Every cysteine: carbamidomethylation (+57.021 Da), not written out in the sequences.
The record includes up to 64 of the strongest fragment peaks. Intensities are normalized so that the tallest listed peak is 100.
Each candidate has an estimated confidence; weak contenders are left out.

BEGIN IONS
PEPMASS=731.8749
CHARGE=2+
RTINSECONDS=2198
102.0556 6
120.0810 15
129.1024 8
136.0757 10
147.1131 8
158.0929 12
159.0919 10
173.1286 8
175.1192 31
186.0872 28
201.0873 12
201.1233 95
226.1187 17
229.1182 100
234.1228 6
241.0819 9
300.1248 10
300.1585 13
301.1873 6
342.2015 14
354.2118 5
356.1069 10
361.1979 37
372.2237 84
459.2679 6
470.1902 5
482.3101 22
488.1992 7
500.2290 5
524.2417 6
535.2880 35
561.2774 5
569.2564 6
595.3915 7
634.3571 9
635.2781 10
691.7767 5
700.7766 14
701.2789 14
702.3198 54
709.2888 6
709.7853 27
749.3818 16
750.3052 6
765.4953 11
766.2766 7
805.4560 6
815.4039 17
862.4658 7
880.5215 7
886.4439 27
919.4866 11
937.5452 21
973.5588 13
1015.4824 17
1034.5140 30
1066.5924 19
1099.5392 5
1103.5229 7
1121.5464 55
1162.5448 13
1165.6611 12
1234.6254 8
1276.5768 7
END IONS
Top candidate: DLLSN(deam)GIDVYPQK
Assignment confidence: very high, 99%
Next best: -
Modified residues: deamidation on N5; Formula: C65H103N15O23; Calculated mass: 1461.7351 Da; Precursor error: +0.1 ppm; Bonds covered: 10 of 12; Organism: Homo sapiens; Precursor neutral mass: 1461.735 Da
Ion assignments: 147.11 = y1 | 372.22 = y3 | 535.29 = y4 | 634.36 = y5 | 749.38 = y6 | 862.47 = y7 | 919.49 = y8 | 1034.51 = y9 | 1121.55 = y10 | 561.28 = y10++ | 1234.63 = y11 | 229.12 = b2 | 342.20 = b3 | 129.10 = y1-H2O | 354.21 = y3-H2O | 201.12 = a2 | 226.12 = internal PQ | 136.08 = imm. Y
Further peaks fit a co-eluting peptide: NANFEALPEDWR [z=2] - 175.12 = y1 | 186.09 = b2 | 361.20 = y2 | 702.32 = y5 | 815.40 = y6 | 886.44 = y7 | 1015.48 = y8 | 1162.54 = y9

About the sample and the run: Species: Homo sapiens. Sample conditions: run type: fraction series; strain: Hep3B; material: cells; health: hepatocellular carcinoma; method: Q Exactive, data-dependent LC-MS/MS; fraction: fraction 1. Fragmentation technique: HCD.